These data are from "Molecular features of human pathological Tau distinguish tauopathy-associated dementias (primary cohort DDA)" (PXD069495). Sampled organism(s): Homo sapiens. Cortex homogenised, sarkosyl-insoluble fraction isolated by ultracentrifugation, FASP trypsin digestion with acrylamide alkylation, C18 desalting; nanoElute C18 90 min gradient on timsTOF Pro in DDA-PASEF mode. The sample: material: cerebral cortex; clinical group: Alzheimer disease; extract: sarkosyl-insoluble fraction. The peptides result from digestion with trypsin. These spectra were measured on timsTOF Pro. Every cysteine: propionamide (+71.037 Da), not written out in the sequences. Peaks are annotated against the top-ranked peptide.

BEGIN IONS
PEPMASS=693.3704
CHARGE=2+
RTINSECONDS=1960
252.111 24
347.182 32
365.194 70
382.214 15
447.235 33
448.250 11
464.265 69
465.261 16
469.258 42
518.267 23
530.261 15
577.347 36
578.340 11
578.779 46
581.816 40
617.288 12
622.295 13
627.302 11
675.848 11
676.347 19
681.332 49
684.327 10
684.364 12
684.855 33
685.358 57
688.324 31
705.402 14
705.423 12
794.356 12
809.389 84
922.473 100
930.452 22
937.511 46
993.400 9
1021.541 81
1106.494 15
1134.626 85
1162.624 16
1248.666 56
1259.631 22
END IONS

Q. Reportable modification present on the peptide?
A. None to report.

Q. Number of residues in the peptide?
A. A total of 12 residues.

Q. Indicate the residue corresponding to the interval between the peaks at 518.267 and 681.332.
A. A residue mass of 163.063, that of tyrosine (Y), matches the observed gap of 163.065.

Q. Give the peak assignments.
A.
mz,ion
922.473,y8+
1134.626,y10+
809.389,y7+
1021.541,y9+
365.194,b3+
464.265,b4+
1248.666,y11+
681.332,y6+
577.347,b5+
447.235,y4+
684.855,parent-NH3++
347.182,b3-H2O+
252.111,b2+
518.267,y5+
705.402,b6+
684.364,parent-H2O++

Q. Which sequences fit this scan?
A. HNLVIQYASQGR [99%]

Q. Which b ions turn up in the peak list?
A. b2, b3, b4, b5 and b6.

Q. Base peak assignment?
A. m/z 922.473 is labelled y8+, which refers to the last 8 residues (IQYASQGR), charge 1+.